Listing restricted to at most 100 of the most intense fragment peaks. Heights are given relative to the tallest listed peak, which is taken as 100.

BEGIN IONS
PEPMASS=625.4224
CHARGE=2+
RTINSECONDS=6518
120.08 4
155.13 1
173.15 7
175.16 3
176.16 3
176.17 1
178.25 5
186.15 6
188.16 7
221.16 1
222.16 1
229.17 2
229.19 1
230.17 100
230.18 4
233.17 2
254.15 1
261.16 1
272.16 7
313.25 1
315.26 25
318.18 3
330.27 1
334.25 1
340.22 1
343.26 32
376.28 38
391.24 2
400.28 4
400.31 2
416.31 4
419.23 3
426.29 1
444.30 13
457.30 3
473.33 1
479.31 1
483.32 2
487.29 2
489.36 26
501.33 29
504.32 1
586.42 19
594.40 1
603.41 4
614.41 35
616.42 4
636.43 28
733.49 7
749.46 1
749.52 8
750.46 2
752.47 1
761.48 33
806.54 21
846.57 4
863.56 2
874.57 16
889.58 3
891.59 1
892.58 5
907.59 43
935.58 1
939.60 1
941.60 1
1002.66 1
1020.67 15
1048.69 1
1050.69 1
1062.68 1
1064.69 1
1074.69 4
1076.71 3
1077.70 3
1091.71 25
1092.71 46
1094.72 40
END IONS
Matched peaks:
y1 +K(+229.16)	376.28
y2 +L	489.36
y3 +F	636.43
y4 +L	749.52
y5 +G	806.54
y6 +T	907.59
b1 +(+229.16)-L	343.26
b2 +T	444.30
b3 +G	501.33
b4 +L	614.41
b5 +F	761.48
b6 +L	874.57
y6-H2O	889.58
b2-H2O	426.29
b3-H2O	483.32
a1	315.26
a2	416.31
a3	473.33
a4	586.42
a5	733.49
a6	846.57
parent-H2O(2+)	616.42
LF-CO internal	233.17
TGL-H2O internal	254.15
LF internal	261.16
TGL internal	272.16
GLF internal	318.18
TGLF internal	419.23
imm F	120.08
cleaved tag	230.17
Hits:
#1 (+229.16)-LTGLFLK(+229.16) - secure
Molecular formula: C55[13C]8H106N10[15N]2O13
Calculated monoisotopic mass: 1248.8211 Da
Precursor mass error: +7.3 ppm
Explained intensity: 69%
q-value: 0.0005
Species: Desulfitobacterium hafniense
Measured neutral mass: 1248.830 Da
Order not shown by the fragments: none

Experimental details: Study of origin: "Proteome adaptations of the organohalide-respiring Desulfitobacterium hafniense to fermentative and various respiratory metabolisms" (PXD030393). Sample origin: Desulfitobacterium hafniense DCB-2. Sample details: strain: DCB-2; material: cells; extract: OFF-Gel peptide fraction; fraction: 12. Cleaved with trypsin. Instrument = Orbitrap Fusion Lumos; fragmentation = HCD.